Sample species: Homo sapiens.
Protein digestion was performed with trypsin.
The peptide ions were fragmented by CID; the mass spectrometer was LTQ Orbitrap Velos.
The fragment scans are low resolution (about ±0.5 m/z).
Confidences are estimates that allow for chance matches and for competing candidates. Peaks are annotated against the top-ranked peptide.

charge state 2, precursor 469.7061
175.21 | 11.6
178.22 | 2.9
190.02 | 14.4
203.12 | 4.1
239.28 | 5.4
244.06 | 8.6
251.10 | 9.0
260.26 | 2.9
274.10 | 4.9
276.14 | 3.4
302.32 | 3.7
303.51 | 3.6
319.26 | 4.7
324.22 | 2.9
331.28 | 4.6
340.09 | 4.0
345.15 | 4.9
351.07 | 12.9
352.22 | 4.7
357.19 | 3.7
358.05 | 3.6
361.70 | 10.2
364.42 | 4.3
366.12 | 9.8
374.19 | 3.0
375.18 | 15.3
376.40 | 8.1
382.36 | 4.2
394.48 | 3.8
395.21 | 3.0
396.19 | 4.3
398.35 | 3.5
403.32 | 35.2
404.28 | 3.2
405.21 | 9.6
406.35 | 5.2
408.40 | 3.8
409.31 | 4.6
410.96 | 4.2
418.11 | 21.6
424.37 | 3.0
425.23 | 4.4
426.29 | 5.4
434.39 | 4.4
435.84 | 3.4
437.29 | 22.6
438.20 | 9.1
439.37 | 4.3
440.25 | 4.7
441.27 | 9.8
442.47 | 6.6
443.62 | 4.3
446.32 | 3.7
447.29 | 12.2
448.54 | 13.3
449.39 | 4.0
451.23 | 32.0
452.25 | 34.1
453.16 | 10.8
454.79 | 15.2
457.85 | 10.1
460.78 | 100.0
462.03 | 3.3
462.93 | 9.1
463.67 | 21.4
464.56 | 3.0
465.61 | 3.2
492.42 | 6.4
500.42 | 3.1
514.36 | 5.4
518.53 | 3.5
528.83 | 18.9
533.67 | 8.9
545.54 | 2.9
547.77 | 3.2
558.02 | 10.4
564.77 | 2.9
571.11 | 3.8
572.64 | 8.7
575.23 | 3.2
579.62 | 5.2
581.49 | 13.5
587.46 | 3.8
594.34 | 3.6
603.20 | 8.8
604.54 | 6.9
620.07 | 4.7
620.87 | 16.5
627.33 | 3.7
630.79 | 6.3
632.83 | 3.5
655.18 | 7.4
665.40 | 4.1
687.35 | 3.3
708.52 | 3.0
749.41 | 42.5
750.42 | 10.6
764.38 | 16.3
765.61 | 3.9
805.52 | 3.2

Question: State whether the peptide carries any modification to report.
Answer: Yes. Modification(s): acetylation on the N-terminus, oxidation on M1 and oxidation on M5.

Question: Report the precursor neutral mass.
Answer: That works out to 937.398 Da: (m/z − 1.00728) × 2.

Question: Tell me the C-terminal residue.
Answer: Arginine (R)

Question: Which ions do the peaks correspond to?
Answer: 175.21 = y1, 190.02 = b1, 319.26 = b2, 447.29 = b4, 460.78 = parent-H2O(2+), 492.42 = y4, 594.34 = b5, 749.41 = y7, 750.42 = y7 isotope, 764.38 = b7

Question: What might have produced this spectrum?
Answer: (ac)-M(ox)EGAM(ox)AVR
ID confidence: 0.98